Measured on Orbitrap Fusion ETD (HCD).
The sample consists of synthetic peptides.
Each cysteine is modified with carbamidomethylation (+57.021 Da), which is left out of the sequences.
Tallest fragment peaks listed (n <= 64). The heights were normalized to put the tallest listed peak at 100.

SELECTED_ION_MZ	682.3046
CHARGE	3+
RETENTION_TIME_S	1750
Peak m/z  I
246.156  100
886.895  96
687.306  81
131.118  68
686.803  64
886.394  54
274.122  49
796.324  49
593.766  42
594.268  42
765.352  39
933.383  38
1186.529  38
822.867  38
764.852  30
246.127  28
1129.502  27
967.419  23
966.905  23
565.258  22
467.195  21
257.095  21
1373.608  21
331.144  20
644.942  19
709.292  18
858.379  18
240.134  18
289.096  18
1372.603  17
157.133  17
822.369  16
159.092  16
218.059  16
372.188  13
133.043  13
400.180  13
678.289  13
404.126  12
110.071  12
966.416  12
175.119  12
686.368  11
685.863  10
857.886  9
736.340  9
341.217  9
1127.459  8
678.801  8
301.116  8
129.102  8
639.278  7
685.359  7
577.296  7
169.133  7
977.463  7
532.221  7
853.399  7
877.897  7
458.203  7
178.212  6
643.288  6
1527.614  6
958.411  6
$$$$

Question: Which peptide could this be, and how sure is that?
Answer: LCGADGVWGPVHSSCTDAR, near certain, 99%

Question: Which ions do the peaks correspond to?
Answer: 110.071 [immonium H]; 133.043 [immonium C(cam)]; 159.092 [immonium W]; 175.119 [y1]; 218.059 [internal CG]; 246.127 [a2]; 246.156 [y2]; 274.122 [b2]; 289.096 [internal CGA]; 301.116 [internal GADG]; 331.144 [b3]; 404.126 [internal CGAD]; 458.203 [internal DGVW]; 467.195 [y8²⁺]; 565.258 [y10²⁺]; 593.766 [y11²⁺]; 594.268 [y11²⁺ iso1]; 678.289 [y12-NH3²⁺]; 678.801 [y12-NH3²⁺ iso1]; 686.803 [y12²⁺]; 687.306 [y12²⁺ iso1]; 709.292 [y6]; 736.340 [y13²⁺]; 764.852 [y14²⁺]; 765.352 [y14²⁺ iso1]; 796.324 [y7]; 822.369 [y15²⁺]; 857.886 [y16²⁺]; 858.379 [y16²⁺ iso1]; 886.394 [y17²⁺]; 886.895 [y17²⁺ iso1]; 933.383 [y8]; 966.416 [y18²⁺]; 966.905 [y18²⁺ iso1]; 967.419 [y18²⁺ iso2]; 1129.502 [y10]; 1186.529 [y11]; 1372.603 [y12]; 1373.608 [y12 iso1]

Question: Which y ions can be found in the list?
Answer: y1, y2, y6, y7, y8, y10, y11, y12, y13, y14, y15, y16, y17 and y18.

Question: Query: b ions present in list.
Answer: b2 and b3.